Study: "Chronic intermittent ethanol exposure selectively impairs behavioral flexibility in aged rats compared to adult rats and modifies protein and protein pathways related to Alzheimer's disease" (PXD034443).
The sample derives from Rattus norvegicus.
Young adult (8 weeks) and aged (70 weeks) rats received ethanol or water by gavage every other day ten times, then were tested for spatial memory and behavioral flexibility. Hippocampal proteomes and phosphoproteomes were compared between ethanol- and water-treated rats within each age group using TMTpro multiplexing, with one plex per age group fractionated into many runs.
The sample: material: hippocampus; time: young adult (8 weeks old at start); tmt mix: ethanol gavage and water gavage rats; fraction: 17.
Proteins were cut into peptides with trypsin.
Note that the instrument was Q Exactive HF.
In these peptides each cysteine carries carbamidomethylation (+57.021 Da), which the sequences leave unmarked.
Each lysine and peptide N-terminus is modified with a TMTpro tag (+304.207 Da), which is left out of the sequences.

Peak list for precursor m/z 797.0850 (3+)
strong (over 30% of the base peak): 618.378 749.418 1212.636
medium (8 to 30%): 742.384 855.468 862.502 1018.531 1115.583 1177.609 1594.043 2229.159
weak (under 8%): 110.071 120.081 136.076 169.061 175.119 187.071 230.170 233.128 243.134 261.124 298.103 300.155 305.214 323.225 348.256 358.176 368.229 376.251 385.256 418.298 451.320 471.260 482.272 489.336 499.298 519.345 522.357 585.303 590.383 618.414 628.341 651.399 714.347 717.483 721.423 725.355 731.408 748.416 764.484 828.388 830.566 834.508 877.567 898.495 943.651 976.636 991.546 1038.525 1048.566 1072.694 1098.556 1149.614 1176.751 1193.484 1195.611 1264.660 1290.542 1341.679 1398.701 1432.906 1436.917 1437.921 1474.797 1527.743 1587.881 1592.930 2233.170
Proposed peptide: AIEMIEGEPPYLNENPLR
Probability correct: 99%
Other possibilities: -
Modified residues: only the fixed ones | Elemental formula: C100[13C]7H170N24[15N]2O33S | Error: +0.5 ppm | Protein match: Serine/threonine-protein kinase PAK 1 (Pak1, P35465)
Ions assigned: {"136.076": "Y immonium", "169.061": "int(EG-H2O)", "175.119": "y1", "187.071": "int(EG)", "233.128": "int(PY-CO)", "243.134": "int(IE)", "261.124": "int(PY)", "300.155": "int(IEG)", "305.214": "tag ion", "348.256": "a1", "358.176": "int(PPY)", "368.229": "y3-NH3", "376.251": "b1", "385.256": "y3", "471.260": "int(PPYL)", "482.272": "y4-NH3", "489.336": "b2", "499.298": "y4", "585.303": "int(PPYLN)", "590.383": "a3", "618.378": "b3", "628.341": "y5", "714.347": "int(PPYLNE)", "721.423": "a4", "725.355": "y6-NH3", "731.408": "b4-H2O", "742.384": "y6", "749.418": "b4", "834.508": "a5", "855.468": "y7", "862.502": "b5", "991.546": "b6", "1018.531": "y8", "1048.566": "b7", "1098.556": "y9-NH3", "1115.583": "y9", "1149.614": "a8", "1177.609": "b8", "1195.611": "y10-NH3", "1212.636": "y10", "1341.679": "y11", "1398.701": "y12", "1527.743": "y13"}